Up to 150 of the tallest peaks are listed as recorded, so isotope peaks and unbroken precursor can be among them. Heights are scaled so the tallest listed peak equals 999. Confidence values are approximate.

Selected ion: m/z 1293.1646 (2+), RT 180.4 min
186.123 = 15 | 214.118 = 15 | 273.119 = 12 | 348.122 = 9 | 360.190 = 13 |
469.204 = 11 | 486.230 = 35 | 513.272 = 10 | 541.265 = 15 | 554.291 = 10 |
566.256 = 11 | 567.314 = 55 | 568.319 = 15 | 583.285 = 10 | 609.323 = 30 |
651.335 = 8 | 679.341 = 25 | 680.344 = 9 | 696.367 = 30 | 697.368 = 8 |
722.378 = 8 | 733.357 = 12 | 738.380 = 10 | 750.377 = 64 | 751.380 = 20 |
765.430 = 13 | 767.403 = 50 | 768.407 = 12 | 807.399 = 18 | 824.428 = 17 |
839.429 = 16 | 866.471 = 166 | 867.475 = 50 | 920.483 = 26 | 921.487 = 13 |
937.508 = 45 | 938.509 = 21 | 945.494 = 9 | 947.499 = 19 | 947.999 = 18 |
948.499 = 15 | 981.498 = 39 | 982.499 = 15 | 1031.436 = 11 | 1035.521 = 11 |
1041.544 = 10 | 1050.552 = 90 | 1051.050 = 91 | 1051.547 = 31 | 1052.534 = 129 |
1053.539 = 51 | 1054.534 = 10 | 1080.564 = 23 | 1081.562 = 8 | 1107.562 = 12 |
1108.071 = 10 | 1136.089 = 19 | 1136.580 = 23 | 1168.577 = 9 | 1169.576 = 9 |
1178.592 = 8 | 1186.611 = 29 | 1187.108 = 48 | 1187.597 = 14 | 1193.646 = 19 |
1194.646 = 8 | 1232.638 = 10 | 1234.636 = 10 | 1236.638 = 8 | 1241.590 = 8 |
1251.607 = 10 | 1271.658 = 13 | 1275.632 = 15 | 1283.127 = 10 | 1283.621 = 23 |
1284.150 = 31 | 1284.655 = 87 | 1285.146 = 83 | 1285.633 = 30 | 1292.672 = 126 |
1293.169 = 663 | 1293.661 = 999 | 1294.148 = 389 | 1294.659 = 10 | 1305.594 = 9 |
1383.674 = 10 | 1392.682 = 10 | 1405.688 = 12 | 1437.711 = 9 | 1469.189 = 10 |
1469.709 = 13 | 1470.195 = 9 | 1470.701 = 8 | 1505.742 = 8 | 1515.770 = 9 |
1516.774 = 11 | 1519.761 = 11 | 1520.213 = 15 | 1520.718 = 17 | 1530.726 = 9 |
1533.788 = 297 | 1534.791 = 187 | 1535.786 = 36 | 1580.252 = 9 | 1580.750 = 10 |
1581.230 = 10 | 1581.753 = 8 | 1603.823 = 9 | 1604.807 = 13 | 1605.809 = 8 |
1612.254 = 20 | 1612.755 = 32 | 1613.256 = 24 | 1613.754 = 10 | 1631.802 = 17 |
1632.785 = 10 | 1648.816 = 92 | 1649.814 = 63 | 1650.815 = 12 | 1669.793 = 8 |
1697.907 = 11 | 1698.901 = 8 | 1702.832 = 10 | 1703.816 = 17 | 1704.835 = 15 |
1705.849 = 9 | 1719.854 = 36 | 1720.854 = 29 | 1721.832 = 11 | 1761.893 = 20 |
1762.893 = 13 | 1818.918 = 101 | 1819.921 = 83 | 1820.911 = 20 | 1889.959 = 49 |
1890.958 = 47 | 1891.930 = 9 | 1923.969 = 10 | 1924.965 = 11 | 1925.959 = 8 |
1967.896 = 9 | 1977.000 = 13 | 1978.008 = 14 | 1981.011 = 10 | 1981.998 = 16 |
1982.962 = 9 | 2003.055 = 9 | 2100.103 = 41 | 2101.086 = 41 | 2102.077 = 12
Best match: NVTGNPLAGIDPNEIVDTRPYTTK
P(correct): 99%
Other contenders: none
Modified residues: none; Molecular formula: C112H181N31O39; Calculated mass: 2584.3133 Da; Mass error: +0.5 ppm; Matched intensity: 77%; Observed mass: 2584.315 Da
Annotated peaks:
186.12: a2
214.12: b2
273.12: int TGN
469.20: b5-17
486.23: b5
566.26: b6-17
567.31: int PLAGID
568.32: int PLAGID+i
583.29: b6
609.32: y5
679.34: b7-17
680.34: b7-17+i
696.37: b7
697.37: b7+i
750.38: b8-17
751.38: b8-17+i
765.43: y6
767.40: b8
768.41: b8+i
807.40: b9-17
824.43: b9
866.47: y7
867.48: y7+i
920.48: b10-17
921.49: b10-17+i
937.51: b10
938.51: b10+i
945.49: y17^2
981.50: y8
982.50: y8+i
1035.52: b11-17
1041.54: y19-18^2
1050.55: y19^2
1051.05: y19^2+i
1051.55: y19^2+2i
1052.53: b11
1053.54: b11+i
1054.53: b11+2i
1080.56: y9
1081.56: y9+i
1107.56: y20^2
1108.07: y20^2+i
1136.09: y21^2
1136.58: y21^2+i
1169.58: b22^2
1186.61: y22^2
1187.11: y22^2+i
1193.65: y10
1194.65: y10+i
1284.15: precursor-18^2
1284.66: precursor-17^2
1285.15: precursor-17^2+i
1293.17: precursor^2
1293.66: precursor^2+i
1392.68: b14
1505.74: b15
1515.77: y13-18
1516.77: y13-17
1533.79: y13
1534.79: y13+i
1535.79: y13+2i
1604.81: b16
1605.81: b16+i
1631.80: y14-17
1648.82: y14
1649.81: y14+i
1650.82: y14+2i
1719.85: b17
1720.85: b17+i
1761.89: y15
1762.89: y15+i
1818.92: y16
1819.92: y16+i
1820.91: y16+2i
1889.96: y17
1890.96: y17+i
1977.00: b19
1978.01: b19+i
2003.06: y18
2100.10: y19

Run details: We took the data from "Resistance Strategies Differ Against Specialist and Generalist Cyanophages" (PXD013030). Sample details: organism: Synechococcus; treatment: uninfected. Proteolysis was carried out with trypsin. Measured on Q Exactive (HCD).